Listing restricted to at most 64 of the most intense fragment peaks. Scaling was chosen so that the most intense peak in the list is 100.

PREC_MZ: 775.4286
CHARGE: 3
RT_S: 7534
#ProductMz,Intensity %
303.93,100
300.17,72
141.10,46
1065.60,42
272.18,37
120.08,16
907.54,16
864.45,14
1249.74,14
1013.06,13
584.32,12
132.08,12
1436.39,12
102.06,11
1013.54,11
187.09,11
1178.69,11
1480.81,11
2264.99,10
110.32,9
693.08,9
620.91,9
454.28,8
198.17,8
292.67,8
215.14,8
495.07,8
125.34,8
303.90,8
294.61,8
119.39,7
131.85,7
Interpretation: LWLGFDLTEAIASPILHVNSK (confidence 90%)
Modifications: none
Calculated monoisotopic mass: 2323.2576 Da
Error: +2.7 ppm
Explained intensity: 47%
Cleavages seen: 6 of 20
Protein match: Glutathione hydrolase 5 proenzyme (Ggt5, Q9Z2A9)
Location: 492-512
Taxon: Mus musculus
Measured neutral mass: 2323.264 Da
Stretches of unproven order: L1-W2, L3-E9, A12-S13, P14-L16, H17-K21
Annotation:
| m/z | ion |
|---|---|
| 102.06 | imm E |
| 120.08 | imm F |
| 215.14 | int(LT) |
| 272.18 | a2+ |
| 292.67 | y5++ |
| 300.17 | b2+ |
| 454.28 | y8++ |
| 584.32 | y5+ |
| 907.54 | y8+ |
| 1013.06 | y19++ |
| 1065.60 | y10+ |
| 1178.69 | y11+ |
| 1249.74 | y12+ |

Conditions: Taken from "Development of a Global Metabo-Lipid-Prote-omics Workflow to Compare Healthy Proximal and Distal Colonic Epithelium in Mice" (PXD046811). Sample organism: Mus musculus. Sample conditions: genotype: wild type; health: healthy. Digestion: trypsin. Measured on Q Exactive HF-X (HCD).